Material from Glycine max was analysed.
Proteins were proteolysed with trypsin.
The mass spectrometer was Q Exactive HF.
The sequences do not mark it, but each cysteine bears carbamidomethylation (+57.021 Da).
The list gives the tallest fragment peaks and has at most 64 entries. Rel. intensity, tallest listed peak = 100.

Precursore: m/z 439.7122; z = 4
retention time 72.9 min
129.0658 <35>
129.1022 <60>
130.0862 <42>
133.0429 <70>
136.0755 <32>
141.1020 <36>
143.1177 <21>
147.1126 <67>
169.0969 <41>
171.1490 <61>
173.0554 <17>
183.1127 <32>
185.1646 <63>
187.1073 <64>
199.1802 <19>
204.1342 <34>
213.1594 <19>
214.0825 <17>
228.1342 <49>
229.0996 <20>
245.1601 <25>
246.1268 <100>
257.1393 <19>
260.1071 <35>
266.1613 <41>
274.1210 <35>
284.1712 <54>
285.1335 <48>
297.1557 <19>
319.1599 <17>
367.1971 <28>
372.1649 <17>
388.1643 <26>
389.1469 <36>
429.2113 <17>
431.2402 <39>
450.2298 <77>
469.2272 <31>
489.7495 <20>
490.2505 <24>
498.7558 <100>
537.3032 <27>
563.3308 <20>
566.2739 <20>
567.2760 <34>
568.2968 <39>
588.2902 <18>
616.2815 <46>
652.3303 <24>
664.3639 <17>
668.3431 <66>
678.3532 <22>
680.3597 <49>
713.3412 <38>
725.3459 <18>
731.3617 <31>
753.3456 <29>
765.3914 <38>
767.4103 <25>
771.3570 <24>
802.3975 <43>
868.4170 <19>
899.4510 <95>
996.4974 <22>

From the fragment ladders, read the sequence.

Converting the precursor at m/z 439.7122 (4+) to neutral mass gives 1754.820 Da.

In the y series, reading runs from the C-terminus and begins at water plus a proton (19.018):
y1 147.1126: +128.0948 = K
y2 284.1712: +137.0586 = H
y3 431.2402: +147.0690 = F
y4 568.2968: +137.0566 = H
y5 731.3617: +163.0649 = Y
y6 802.3975: +71.0358 = A
y7 899.4510: +97.0535 = P
y8 996.4974: +97.0464 = P
The whole peptide (MH+) lies 759.33 above the last y ion, matching a gap, not read here

b ladder from the N-terminus, baseline proton = 1.007:
b(n) 129.0658: +128.0585 = a gap that fits Q, or A + G (order open)
b(n) 228.1342: +99.0684 = V
b(n) 388.1643: +160.0301 = C(+57.02)
b(n) 616.2815: +228.1172 = a gap that fits D + L/I, or E + V (order open)

Across the two ladders, b 616.2815 to the complement of y 996.4974: 144.06 = a gap that fits G + S (order open)

What the steps support is <gap 128.0585>VC<gap 228.1172><gap 144.06>PPAYHFHK; they leave the rest open.

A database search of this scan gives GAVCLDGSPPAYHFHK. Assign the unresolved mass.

Gap 128.0585 -> GA (128.059)
Gap 228.1172 -> LD (228.111)
Gap 144.06 -> GS (144.053)
The peptide's calculated mass is 1754.820 Da.

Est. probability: 99%
Fragment annotation:
* 129.0658 = b2
* 129.1022 = y1-H2O
* 130.0862 = y1-NH3
* 133.0429 = C(cam) immonium
* 136.0755 = Y immonium
* 147.1126 = y1
* 228.1342 = b3
* 266.1613 = y2-H2O
* 284.1712 = y2
* 372.1649 = int(AYH)
* 388.1643 = b4
* 389.1469 = int(CLD)
* 429.2113 = int(PPAY)
* 431.2402 = y3
* 450.2298 = y7++
* 498.7558 = y8++
* 566.2739 = int(PPAYH)
* 568.2968 = y4
* 616.2815 = b6
* 713.3412 = int(PPAYHF)
* 731.3617 = y5
* 753.3456 = int(PAYHFH)
* 802.3975 = y6
* 899.4510 = y7
* 996.4974 = y8